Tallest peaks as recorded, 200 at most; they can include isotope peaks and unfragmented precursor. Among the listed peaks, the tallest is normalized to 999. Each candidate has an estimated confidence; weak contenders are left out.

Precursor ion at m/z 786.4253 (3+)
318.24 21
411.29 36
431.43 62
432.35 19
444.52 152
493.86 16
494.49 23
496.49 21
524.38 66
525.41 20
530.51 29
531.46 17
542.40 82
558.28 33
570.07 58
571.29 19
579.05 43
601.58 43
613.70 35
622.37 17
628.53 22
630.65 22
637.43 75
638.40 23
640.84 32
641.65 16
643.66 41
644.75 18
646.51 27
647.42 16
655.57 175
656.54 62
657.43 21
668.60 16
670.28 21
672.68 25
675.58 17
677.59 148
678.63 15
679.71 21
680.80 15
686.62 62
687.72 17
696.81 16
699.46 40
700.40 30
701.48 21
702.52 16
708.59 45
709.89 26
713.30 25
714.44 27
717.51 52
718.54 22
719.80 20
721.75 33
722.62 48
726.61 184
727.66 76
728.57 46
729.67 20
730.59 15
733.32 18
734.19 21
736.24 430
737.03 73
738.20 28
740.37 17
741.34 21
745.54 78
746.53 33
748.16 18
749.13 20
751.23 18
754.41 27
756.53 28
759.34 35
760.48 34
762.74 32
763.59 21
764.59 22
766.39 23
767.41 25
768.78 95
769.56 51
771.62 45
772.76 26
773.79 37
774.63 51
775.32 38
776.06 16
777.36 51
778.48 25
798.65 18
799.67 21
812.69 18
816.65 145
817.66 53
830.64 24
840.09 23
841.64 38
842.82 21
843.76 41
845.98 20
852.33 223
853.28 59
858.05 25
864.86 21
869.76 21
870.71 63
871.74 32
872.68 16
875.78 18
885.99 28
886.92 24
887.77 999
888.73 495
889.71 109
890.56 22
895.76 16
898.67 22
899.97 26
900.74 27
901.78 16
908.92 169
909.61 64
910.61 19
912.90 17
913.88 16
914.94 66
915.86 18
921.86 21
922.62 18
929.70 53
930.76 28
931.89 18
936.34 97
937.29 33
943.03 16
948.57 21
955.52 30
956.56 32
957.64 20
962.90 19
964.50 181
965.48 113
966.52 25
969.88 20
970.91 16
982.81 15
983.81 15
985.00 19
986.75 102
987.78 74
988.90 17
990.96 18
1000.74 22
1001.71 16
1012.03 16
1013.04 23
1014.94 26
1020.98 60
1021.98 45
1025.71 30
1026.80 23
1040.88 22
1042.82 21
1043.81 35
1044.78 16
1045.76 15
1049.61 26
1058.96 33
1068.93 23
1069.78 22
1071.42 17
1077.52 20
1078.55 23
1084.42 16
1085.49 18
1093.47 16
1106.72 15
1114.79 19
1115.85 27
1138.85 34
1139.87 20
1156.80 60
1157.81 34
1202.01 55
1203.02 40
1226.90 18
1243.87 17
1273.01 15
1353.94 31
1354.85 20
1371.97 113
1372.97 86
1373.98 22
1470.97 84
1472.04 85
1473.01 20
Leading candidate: ELDALLADDSLSQVPFLVLGNK
Reliability: almost certain
Modifications: none
Calculated mass: 2356.2526 Da
Error: +0.6 ppm
Bonds covered: 11 of 21
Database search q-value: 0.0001
Measured neutral mass: 2356.254 Da
Residues whose order the peaks leave open: E1-L5, D9-S10, S12-Q13, P15-F16, L19-K22
Ion assignments: y4 = 431.43, y5 = 530.51, y6 = 643.66, y8 = 887.77, y8^2 = 444.52, y9 = 986.75, y15^2 = 816.65, y16^2 = 852.33, y17^2 = 908.92, b5 = 542.40, b6 = 655.57, b7 = 726.61, b8 = 841.64, b10 = 1043.81, b11 = 1156.80, b13 = 1371.97, b14 = 1470.97, b14^2 = 736.24, b18^2 = 964.50, b13-H2O^2 = 677.59, y4 isotope = 432.35, y6 isotope = 644.75, b6 isotope = 656.54, b7 isotope = 727.66, b8 isotope = 842.82, y8 isotope = 888.73, y9 isotope = 987.78, b10 isotope = 1044.78, b11 isotope = 1157.81, b13 isotope = 1372.97, b14 isotope = 1472.04

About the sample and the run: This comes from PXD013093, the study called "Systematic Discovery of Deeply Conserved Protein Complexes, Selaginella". The sample material stems from Selaginella moellendorffii. Conditions of this sample: run type: fraction series; material: green tissue; extract: native protein extract, size exclusion chromatography; fraction: SEC fraction 20. The digest was prepared with trypsin. What were the spectra measured on? Orbitrap Fusion Lumos. MS2 resolution: low (0.5 m/z tolerance).